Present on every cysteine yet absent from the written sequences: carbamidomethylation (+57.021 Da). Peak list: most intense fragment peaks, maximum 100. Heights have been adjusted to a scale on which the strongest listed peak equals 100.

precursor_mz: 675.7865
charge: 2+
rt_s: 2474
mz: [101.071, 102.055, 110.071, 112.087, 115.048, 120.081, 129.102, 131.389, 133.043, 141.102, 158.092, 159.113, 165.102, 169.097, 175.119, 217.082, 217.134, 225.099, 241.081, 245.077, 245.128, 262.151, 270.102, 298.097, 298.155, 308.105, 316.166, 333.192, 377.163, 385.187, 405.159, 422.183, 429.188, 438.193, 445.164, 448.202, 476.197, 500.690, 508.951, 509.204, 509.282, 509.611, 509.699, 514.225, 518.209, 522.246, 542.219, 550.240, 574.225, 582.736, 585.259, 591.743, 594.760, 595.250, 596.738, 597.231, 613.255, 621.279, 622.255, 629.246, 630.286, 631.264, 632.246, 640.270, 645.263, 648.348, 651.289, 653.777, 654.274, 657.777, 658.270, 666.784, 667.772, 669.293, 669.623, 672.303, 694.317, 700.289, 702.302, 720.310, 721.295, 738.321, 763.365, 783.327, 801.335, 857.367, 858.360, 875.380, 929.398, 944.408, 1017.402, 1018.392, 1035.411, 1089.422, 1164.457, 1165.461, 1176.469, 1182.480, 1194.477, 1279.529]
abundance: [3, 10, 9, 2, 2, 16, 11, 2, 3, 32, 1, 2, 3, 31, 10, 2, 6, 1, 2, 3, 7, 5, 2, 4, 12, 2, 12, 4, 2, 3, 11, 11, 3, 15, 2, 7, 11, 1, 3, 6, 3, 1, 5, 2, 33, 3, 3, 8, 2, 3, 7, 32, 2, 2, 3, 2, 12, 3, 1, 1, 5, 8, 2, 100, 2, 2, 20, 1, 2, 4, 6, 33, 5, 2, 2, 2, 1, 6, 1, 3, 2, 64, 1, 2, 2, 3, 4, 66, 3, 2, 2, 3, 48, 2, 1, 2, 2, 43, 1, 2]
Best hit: APFCHSTQCSR (very strong, 99%)
Modified residues: only the fixed ones
Elemental formula: C54H83N19O18S2
Theoretical neutral mass: 1349.5605 Da
Share of listed intensity explained: 86%
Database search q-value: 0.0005
Observed mass: 1349.558 Da
Specificity: one end was not made by the enzyme
Residues whose order the peaks leave open: none
Annotated peaks:
imm Q 101.071
imm H 110.071
imm R-NH3 112.087
imm F 120.081
imm C(cam) 133.043
a2 141.102
y1-NH3 158.092
b2 169.097
y1 175.119
int. HS 225.099
y2-NH3 245.128
y2 262.151
int. CH-CO 270.102
int. CH 298.097
b3-H2O 298.155
int. FC 308.105
b3 316.166
y3-NH3 405.159
y3 422.183
y7-H2O++ 429.188
y7++ 438.193
int. FCH 445.164
a4 448.202
b4 476.197
y8-H2O++ 509.204
y8-NH3++ 509.699
y8++ 518.209
int. PFCH 542.219
y4 550.240
y9-H2O++ 582.736
a5 585.259
y9++ 591.743
b5-H2O 595.250
b5 613.255
int. PFCHS 629.246
y10-H2O++ 631.264
y10++ 640.270
y5 651.289
prec-H2O++ 666.784
b6 700.289
y6-H2O 720.310
y6-NH3 721.295
y6 738.321
b7-H2O 783.327
b7 801.335
y7-H2O 857.367
y7-NH3 858.360
y7 875.380
b8 929.398
y8-H2O 1017.402
y8-NH3 1018.392
y8 1035.411
b9 1089.422
y9-NH3 1165.461
y9 1182.480
y10 1279.529

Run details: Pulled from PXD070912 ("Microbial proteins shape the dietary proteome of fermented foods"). The digestion used trypsin. Precursors were fragmented using HCD; instrument: Orbitrap Exploris 480.